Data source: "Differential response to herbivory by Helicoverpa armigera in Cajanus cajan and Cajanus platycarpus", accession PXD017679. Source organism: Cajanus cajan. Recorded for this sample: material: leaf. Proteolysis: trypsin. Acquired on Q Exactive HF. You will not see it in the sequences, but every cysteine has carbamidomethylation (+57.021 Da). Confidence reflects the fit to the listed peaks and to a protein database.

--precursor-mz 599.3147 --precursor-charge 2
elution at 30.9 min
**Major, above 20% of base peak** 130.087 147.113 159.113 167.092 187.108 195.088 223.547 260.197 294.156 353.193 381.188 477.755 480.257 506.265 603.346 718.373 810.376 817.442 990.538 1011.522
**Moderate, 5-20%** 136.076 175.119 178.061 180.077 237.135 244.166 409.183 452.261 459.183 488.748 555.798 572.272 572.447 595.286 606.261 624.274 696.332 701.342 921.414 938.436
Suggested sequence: SVGHVDTNQLK
Conf.: near certain, 99%
Modified residues: none; Theoretical neutral mass: 1196.6149 Da; Bonds covered: 10 of 10; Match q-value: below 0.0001; From protein: Transducin beta-like protein 2 (KK1_018891, A0A151TB73); Organism: Cajanus cajan; Precursor neutral mass: 1196.615 Da
Peak assignments: 817.442 -> y7, 159.113 -> a2, 195.088 -> internal-GH, 718.373 -> y6, 353.193 -> a4, 167.092 -> internal-GH-CO, 381.188 -> b4, 603.346 -> y5, 130.087 -> y1-NH3, 1011.522 -> y9, 147.113 -> y1, 260.197 -> y2, 506.265 -> y9++, 480.257 -> b5, 294.156 -> internal-VGH, 187.108 -> b2, 477.755 -> y8++, 810.376 -> b8, 938.436 -> b9, 595.286 -> b6, 696.332 -> b7, 459.183 -> internal-DTNQ, 921.414 -> b9-NH3, 409.183 -> internal-GHVD, 452.261 -> a5, 555.798 -> y10++, 237.135 -> internal-HV, 701.342 -> y6-NH3